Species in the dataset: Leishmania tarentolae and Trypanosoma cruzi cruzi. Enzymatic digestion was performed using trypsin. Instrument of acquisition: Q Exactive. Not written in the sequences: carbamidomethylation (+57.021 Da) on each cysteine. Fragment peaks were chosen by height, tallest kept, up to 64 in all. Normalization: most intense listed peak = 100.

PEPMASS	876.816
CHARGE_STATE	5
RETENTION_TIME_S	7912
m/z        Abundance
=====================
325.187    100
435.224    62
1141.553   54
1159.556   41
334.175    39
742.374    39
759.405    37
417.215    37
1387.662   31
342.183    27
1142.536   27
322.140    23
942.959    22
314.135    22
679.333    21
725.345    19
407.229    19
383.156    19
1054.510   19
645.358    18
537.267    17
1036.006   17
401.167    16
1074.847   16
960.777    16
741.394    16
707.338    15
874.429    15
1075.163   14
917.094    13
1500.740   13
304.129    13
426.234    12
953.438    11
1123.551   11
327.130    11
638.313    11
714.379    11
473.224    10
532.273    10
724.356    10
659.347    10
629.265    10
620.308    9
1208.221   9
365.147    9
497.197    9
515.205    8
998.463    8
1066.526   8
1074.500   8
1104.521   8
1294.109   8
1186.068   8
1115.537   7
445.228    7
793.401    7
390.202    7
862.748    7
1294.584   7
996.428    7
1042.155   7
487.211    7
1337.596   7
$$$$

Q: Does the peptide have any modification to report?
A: None.

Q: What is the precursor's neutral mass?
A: 4379.044 Da, where the mass equals 5 times (m/z − 1.00728).

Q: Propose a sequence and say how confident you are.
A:
#1 LGYTPINPDTSPMLMYSQYHWHYNLPQGMERPSSVNR (very strong)

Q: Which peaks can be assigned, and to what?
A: 304.13 -> int. GYT-H2O, 314.14 -> int. PDT, 322.14 -> int. GYT, 325.19 -> int. PIN, 327.13 -> int. NPD, 334.18 -> b3, 342.18 -> int. PML, 401.17 -> int. PDTS, 407.23 -> a4, 417.22 -> b4-H2O, 426.23 -> int. TPIN, 435.22 -> b4, 473.22 -> int. PMLM, 487.21 -> int. YHW, 532.27 -> b5, 537.27 -> int. PINPD, 638.31 -> int. PINPDT, 645.36 -> b6, 659.35 -> y6, 679.33 -> y12(2+), 741.39 -> b7-H2O, 742.37 -> b7-NH3, 759.41 -> b7, 862.75 -> y21(3+), 874.43 -> y15(2+), 917.09 -> y22(3+), 942.96 -> y16(2+), 960.78 -> y23(3+), 998.46 -> y24(3+), 1036.01 -> y17(2+), 1042.16 -> y25(3+), 1054.51 -> b10-H2O, 1074.50 -> y26(3+), 1104.52 -> y18(2+), 1115.54 -> y10-NH3, 1141.55 -> b11-H2O, 1142.54 -> b11-NH3, 1159.56 -> b11, 1186.07 -> y19(2+), 1387.66 -> b13, 1500.74 -> b14

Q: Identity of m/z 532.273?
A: The signal at m/z 532.273 is annotated b5: the first 5 residues (LGYTP), charge 1+.

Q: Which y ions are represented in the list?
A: y6, y12, y15, y16, y17, y18, y19, y21, y22, y23, y24, y25 and y26.